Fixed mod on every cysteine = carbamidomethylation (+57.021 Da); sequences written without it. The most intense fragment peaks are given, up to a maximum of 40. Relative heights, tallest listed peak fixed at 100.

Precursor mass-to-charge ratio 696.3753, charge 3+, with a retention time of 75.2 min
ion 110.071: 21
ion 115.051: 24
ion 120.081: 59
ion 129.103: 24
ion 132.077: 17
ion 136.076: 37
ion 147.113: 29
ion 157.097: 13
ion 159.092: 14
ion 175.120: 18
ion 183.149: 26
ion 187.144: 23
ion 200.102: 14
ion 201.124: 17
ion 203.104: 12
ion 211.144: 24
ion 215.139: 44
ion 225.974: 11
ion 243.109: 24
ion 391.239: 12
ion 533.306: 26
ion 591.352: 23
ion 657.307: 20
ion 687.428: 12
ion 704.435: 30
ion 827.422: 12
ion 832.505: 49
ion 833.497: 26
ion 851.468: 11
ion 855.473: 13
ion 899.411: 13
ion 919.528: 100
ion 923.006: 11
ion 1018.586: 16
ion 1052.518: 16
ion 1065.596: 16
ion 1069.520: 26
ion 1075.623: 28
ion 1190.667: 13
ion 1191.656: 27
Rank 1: GGQPITTEDLGVSGALTVLMK (confident, 98%)
Modifications: none; Chemical formula: C90H155N23O31S; Theoretical neutral mass: 2086.0980 Da; Error: +2.9 ppm; Matched intensity: 62%; Order taken from the database: P4-D9, G14-A15, T17-V18, L19-M20
Peaks accounted for: 115.051 (b2), 129.103 (y1-H2O), 147.113 (y1), 157.097 (int GV), 183.149 (int PI-CO), 187.144 (int IT-CO), 201.124 (int TV), 203.104 (int TT), 211.144 (int PI), 215.139 (int IT), 243.109 (b3), 391.239 (y3), 591.352 (y5), 657.307 (int PITTED), 704.435 (y6), 832.505 (y8), 899.411 (b9), 919.528 (y9), 923.006 (y18++), 1018.586 (y10), 1069.520 (b11), 1075.623 (y11)

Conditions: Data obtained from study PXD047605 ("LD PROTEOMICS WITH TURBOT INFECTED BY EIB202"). Species: Scophthalmus maximus. Conditions of this sample: material: liver lipid droplets; time: 48 hours post-injection; treatment: PBS injection (control). The digesting enzyme was trypsin. MS/MS on Q Exactive HF, fragmentation by HCD.